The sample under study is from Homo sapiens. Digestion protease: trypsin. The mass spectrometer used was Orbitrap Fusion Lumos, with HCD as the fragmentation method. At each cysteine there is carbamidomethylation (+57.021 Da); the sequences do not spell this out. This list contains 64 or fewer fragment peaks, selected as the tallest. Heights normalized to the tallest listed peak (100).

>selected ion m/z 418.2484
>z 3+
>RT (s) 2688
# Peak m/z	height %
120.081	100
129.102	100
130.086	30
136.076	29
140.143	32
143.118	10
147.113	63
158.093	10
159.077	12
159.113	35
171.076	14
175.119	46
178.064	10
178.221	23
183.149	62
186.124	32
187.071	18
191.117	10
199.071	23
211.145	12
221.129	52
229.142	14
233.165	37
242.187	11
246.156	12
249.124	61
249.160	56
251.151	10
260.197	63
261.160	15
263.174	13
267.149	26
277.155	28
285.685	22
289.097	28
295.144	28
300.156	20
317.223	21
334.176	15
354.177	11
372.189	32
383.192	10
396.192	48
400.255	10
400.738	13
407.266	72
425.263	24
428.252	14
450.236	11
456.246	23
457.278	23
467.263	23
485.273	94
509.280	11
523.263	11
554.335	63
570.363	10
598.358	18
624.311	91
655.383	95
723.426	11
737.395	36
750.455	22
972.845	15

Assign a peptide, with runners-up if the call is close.
GKGELLTFFLK
Conf.: very strong
Also possible: none found

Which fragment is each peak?
147.113 y1, 260.197 y2, 407.266 y3, 554.335 y4, 655.383 y5, 186.124 b2, 372.189 b4, 485.273 b5, 598.358 b6, 129.102 y1-H2O, 130.086 y1-NH3, 242.187 y2-H2O, 750.455 y6-H2O, 354.177 b4-H2O, 467.263 b5-H2O, 457.278 a5, 570.363 a6, 300.156 internal GEL, 396.192 internal TFF, 428.252 internal KGEL, 509.280 internal LTFF, 120.081 imm F

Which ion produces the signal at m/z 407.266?
The peak at m/z 407.266 is y3: the last 3 residues (FLK), charge 1+.

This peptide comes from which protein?
Adenylate cyclase type 3 (ADCY3, O60266), residues 1110 to 1120.

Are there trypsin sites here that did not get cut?
1, C-terminal to K2.